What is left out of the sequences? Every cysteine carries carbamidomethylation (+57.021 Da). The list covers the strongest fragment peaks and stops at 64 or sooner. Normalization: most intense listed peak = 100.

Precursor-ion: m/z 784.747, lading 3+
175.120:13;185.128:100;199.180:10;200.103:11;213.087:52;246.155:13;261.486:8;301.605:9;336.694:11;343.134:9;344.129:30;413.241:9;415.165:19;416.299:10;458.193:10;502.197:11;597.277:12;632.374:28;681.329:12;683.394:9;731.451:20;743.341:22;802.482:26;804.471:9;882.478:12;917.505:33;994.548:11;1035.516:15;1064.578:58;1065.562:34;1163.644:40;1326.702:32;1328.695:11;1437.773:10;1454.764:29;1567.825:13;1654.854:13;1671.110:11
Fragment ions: 416.299 = y3; 632.374 = y5; 731.451 = y6; 802.482 = y7; 917.505 = y8; 1064.578 = y9; 1163.644 = y10; 1326.702 = y11; 1454.764 = y12; 1567.825 = y13; 185.128 = b2; 213.087 = int. PD; 344.129 = int. PDM; 415.165 = int. PDMA; 502.197 = int. PDMAS
Peptide call: LAVPDMASLQYVFDAVSEIRK - 99%
Mods: none
Calculated monoisotopic mass: 2351.2195 Da
Neutral mass: 2351.219 Da

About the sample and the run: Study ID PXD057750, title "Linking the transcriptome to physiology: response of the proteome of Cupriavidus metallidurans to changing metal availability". Sample species: Cupriavidus metallidurans CH34. Conditions of this sample: medium: Tris-buffered mineral salt medium with sodium gluconate. Protein digestion was performed with trypsin. The peptide ions were fragmented by HCD; the mass spectrometer was Orbitrap Exploris 480.